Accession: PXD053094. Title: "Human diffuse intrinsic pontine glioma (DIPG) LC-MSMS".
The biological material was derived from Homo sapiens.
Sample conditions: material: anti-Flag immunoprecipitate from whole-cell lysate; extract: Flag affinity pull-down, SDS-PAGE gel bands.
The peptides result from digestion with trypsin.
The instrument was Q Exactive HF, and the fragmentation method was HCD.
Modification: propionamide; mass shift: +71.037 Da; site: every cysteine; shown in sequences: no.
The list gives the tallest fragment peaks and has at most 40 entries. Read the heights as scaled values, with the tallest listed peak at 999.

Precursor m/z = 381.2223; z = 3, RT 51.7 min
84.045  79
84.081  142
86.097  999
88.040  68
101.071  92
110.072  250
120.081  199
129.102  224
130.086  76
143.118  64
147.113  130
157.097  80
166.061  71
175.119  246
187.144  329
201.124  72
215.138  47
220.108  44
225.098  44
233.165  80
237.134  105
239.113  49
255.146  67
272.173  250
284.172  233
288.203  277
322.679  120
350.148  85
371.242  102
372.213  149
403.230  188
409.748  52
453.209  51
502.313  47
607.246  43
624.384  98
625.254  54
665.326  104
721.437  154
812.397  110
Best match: VHSPPAS[-18.0106]LVPR
Assignment confidence: strong
Mods: dehydration on S7 | Share of listed intensity explained: 42% | Cleavages seen: 7 of 10 | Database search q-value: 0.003 | From protein: Mini-chromosome maintenance complex-binding protein (MCMBP, Q9BTE3) | Observed mass: 1140.645 Da | Order not fixed by the main ion series: V1-H2, A6-L8
Interpreted peaks: {"immonium L/I": 86.097, "immonium H": 110.072, "y2": 272.173, "y1": 175.119, "y7": 721.437, "b2": 237.134, "y3": 371.242, "y6": 624.384, "y2-17": 255.146, "y8(2+)": 409.748, "int. HS": 225.098}